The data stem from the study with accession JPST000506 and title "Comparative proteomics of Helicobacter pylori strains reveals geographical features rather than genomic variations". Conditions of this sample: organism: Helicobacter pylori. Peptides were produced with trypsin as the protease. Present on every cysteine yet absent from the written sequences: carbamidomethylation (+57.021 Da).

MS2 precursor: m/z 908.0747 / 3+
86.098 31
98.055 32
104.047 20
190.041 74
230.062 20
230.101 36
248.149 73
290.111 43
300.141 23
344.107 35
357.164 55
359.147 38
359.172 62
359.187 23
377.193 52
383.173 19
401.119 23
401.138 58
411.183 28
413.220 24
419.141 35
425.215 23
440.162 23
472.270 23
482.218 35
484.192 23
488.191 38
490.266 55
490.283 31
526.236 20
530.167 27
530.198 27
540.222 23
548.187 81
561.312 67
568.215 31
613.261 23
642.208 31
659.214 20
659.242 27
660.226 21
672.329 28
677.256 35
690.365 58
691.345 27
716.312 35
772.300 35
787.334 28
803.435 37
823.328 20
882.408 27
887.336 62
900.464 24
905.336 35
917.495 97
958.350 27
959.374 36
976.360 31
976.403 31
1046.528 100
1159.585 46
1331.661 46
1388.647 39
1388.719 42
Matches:
* (+42.01)-M(+15.99)TQEELDALMNGGDLENLEALETK (confidence 99%)
Mods: acetylation on the N-terminus and oxidation on M1; Monoisotopic mass: 2721.2361 Da; Error: -12.4 ppm; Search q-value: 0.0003; From protein: Protein phosphatase CheZ (cheZ, O24976); Precursor neutral mass: 2721.202 Da
Assignments: 86.098 imm L/I | 248.149 y2 | 359.172 internal LMN | 359.187 y3-H2O | 377.193 y3 | 401.138 b3-H2O | 419.141 b3 | 472.270 y4-H2O | 484.192 b4-CH4SO | 488.191 internal TQEE | 490.283 y4 | 530.198 b4-H2O | 548.187 b4 | 561.312 y5 | 659.242 b5-H2O | 660.226 b5-NH3 | 672.329 y6-H2O | 677.256 b5 | 690.365 y6 | 772.300 b6-H2O | 803.435 y7 | 887.336 b7-H2O | 900.464 y8-NH3 | 905.336 b7 | 917.495 y8 | 958.350 b8-H2O | 959.374 b8-NH3 | 976.403 b8 | 1046.528 y9 | 1159.585 y10 | 1331.661 y12 | 1388.719 y13